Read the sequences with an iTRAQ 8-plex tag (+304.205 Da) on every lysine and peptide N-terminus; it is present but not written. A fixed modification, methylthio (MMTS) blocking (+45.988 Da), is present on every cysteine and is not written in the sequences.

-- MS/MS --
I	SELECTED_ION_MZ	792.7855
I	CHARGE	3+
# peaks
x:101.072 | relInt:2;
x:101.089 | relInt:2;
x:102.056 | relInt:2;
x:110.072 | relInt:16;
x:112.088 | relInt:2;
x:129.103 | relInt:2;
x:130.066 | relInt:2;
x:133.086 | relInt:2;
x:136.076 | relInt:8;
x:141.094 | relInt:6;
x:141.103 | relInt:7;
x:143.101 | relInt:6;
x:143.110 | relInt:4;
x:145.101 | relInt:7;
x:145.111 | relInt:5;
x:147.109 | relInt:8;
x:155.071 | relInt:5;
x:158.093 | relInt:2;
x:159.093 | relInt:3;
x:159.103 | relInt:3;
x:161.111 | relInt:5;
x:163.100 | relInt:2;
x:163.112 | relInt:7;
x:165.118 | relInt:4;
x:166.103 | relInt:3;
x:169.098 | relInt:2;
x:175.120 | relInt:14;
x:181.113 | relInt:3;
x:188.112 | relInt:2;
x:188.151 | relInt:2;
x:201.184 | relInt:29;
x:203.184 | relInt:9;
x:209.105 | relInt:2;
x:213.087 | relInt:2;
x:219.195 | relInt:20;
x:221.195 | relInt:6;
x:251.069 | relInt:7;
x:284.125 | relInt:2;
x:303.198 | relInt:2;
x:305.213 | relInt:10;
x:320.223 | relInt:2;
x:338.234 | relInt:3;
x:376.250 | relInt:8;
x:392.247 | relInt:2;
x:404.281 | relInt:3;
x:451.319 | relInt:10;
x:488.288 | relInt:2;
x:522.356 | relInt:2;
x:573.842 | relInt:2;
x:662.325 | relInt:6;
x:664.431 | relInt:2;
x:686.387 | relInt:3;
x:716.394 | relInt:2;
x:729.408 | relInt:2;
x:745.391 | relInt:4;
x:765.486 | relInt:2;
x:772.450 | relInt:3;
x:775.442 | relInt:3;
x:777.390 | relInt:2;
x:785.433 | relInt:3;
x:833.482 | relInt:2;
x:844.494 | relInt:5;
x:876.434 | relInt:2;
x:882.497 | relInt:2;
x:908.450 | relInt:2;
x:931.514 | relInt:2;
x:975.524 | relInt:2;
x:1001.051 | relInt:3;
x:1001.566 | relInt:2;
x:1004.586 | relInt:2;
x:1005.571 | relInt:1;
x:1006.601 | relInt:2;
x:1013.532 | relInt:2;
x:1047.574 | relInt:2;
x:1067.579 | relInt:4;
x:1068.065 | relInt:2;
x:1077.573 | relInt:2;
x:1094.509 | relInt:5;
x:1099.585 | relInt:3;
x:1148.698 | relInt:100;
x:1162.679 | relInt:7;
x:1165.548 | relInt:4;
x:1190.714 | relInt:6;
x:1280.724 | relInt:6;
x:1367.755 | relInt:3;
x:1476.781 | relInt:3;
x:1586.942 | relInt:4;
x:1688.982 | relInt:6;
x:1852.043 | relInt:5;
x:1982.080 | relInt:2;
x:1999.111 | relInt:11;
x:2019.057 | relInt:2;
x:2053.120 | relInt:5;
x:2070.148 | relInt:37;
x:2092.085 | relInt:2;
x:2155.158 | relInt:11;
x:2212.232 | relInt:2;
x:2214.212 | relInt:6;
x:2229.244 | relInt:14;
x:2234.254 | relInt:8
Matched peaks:
175.120  y1 +R
1688.982  y11
1852.043  y12 +Y
1999.111  y13 +F
376.250  b1 +A
686.387  b3 +FY
158.093  y1-NH3
1982.080  y13-NH3
101.072  imm(Q)
102.056  imm(E)
112.088  imm(R-NH3)
136.076  imm(Y)
305.213  tag ion
Top hit: AFYVNVLNEEQRKR picked at isotope +2
Reliability: low
Other candidates: none close
Measured neutral mass: 2375.335 Da (M+2 peak)

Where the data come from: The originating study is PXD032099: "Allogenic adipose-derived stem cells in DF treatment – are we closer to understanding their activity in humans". Sample from Homo sapiens. The sample: material: wound scraping; clinical group: neuropathic diabetic foot ulcer. The peptides come from proteins digested with trypsin. Note that the instrument was Q Exactive. Note that fragments of known charge are reported as if singly charged.